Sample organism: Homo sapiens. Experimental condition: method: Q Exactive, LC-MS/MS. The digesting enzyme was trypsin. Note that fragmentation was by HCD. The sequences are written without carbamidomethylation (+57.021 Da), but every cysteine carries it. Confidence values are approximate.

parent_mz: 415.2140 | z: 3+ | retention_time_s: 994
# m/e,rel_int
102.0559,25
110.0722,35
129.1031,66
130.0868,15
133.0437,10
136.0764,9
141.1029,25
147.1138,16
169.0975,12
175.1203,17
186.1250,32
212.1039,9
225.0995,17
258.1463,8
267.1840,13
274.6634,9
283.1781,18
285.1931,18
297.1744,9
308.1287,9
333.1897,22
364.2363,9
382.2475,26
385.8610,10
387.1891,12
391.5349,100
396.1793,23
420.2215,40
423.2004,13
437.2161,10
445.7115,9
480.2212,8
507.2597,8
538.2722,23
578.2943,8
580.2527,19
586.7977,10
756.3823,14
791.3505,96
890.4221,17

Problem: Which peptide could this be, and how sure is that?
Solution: APGKVPNCSGTR
Estimated confidence: 0.99
Could also be: none

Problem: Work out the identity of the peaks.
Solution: 175.1203 -> y1; 333.1897 -> y3; 420.2215 -> y4; 580.2527 -> y5; 791.3505 -> y7; 396.1793 -> y7^2; 890.4221 -> y8; 445.7115 -> y8^2; 538.2722 -> y10^2; 586.7977 -> y11^2; 391.5349 -> y11^3; 169.0975 -> b2; 141.1029 -> a2; 283.1781 -> internal PGK; 285.1931 -> internal GKV; 382.2475 -> internal PGKV; 133.0437 -> immonium C(cam)